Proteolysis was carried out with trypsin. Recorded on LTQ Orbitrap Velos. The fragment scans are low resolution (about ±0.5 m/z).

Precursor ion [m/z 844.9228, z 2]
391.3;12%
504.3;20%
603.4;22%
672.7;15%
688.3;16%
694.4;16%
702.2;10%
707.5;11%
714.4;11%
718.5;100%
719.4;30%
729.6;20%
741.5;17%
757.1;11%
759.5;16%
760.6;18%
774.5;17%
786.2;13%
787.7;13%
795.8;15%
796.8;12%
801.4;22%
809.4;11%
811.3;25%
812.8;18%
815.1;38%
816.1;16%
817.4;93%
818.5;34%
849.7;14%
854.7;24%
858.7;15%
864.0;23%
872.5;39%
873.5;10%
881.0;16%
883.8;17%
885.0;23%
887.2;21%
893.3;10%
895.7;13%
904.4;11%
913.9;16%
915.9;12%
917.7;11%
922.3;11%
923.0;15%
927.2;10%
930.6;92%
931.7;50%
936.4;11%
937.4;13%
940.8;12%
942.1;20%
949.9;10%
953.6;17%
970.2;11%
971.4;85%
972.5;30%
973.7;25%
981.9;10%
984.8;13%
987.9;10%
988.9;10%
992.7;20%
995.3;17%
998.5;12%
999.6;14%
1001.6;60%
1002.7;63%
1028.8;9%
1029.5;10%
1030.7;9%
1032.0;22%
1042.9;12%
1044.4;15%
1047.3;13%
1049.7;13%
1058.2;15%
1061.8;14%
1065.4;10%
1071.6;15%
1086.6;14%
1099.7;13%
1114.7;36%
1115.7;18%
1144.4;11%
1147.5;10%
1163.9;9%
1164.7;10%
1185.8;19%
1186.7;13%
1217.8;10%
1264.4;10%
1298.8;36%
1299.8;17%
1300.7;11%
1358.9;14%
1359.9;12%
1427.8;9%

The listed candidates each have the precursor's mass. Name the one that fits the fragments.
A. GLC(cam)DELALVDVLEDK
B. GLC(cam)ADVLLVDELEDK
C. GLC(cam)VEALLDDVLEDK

A fits best.

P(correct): 99%
Explained peaks: 391.3: y3, 504.3: y4, 603.4: y5, 718.5: y6, 817.4: y7, 930.6: y8, 1001.6: y9, 1114.7: y10, 1358.9: y12, 688.3: b6, 872.5: b8, 1086.6: b10, 1298.8: b12, 1427.8: b13, 719.4: y6 isotope, 818.5: y7 isotope, 873.5: b8 isotope, 931.7: y8 isotope, 1115.7: y10 isotope, 1299.8: b12 isotope, 1359.9: y12 isotope